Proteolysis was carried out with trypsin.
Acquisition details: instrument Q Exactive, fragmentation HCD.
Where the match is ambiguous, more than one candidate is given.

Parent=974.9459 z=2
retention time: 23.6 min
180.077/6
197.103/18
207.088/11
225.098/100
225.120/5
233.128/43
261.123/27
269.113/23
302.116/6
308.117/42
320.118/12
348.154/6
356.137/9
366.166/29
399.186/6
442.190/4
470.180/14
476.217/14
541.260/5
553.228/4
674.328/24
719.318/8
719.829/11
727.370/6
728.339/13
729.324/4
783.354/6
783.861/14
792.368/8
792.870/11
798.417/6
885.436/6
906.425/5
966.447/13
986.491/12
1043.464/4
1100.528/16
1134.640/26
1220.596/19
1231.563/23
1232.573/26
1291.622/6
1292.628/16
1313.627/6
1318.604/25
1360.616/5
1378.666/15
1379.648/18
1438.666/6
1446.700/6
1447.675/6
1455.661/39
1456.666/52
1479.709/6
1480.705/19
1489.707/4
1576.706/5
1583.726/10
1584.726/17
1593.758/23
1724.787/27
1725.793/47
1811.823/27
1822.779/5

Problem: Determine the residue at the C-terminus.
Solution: That is serine (S).

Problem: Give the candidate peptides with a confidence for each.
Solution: HSMNTSAGTRPTVDQPYS (99%)

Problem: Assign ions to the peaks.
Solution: a_2 at 197.103, b_2-H2O at 207.088, b_2 at 225.098, internal PY-CO at 233.128, internal PY at 261.123, y_2 at 269.113, y_3-H2O at 348.154, b_3 at 356.137, y_3 at 366.166, a_4 at 442.190, b_4 at 470.180, y_4-H2O at 476.217, internal PTVDQ at 541.260, b_5-H2O at 553.228, b_14-H2O^2 at 719.318, b_14-NH3^2 at 719.829, b_14^2 at 728.339, b_15-H2O^2 at 783.354, b_15-NH3^2 at 783.861, b_15^2 at 792.368, b_15^2 13C at 792.870, y_8 at 906.425, parent-NH3^2 at 966.447, b_10 at 1043.464, y_11 at 1220.596, y_12 at 1291.622, y_13 at 1378.666, b_14-NH3 at 1438.666, b_14 at 1455.661, b_14 13C at 1456.666, y_14 at 1479.709, y_15-NH3 at 1576.706, b_15 at 1583.726, b_15 13C at 1584.726, y_15 at 1593.758, y_16 at 1724.787, y_16 13C at 1725.793, y_17 at 1811.823

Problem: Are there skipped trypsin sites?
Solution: None were missed.

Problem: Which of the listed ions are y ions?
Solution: y2, y3, y8, y11, y12, y13, y14, y15, y16 and y17.